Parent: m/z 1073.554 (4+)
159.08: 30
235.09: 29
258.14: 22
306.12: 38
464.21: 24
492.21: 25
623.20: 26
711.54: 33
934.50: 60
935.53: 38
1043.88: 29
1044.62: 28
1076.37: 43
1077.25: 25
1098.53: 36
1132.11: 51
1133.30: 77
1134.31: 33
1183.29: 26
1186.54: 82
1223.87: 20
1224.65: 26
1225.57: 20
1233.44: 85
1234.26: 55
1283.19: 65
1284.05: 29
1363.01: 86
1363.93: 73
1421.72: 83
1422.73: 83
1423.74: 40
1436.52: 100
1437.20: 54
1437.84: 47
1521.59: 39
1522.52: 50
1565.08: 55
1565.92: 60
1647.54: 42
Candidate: YAAWMIYTYSGLFC[+57.0215]VTVNPYK[+42.0470]WLPVYKPEVVTAYR
Confidence: long shot
Observed mass: 4290.187 Da
Fragment matches:
- 159.08: W immonium
- 235.09: b2
- 306.12: b3
- 464.21: a4
- 492.21: b4
- 623.20: b5
- 711.54: y12++
- 934.50: y8
- 935.53: y8 M+1
- 1043.88: y26+++
- 1044.62: y9-H2O
- 1076.37: y17++
- 1133.30: y18++
- 1223.87: y30+++
- 1224.65: y20-NH3++ or y20-H2O++
- 1233.44: y20++
- 1283.19: y21++
- 1363.01: y22++
- 1421.72: y12
- 1422.73: y12 M+1
- 1436.52: y23++
- 1521.59: y25++
- 1565.08: y26++

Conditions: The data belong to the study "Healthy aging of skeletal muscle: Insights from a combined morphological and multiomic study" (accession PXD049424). The sample comes from Homo sapiens. Recorded for this sample: material: skeletal muscle biopsy; clinical group: healthy (no neuromuscular disorder); extract: whole tissue protein lysate, tryptic digest. The proteins underwent trypsin digestion. Mass spectrometer: Orbitrap Fusion Lumos. Fragmentation method: HCD. MS2 resolution: low (0.5 m/z tolerance).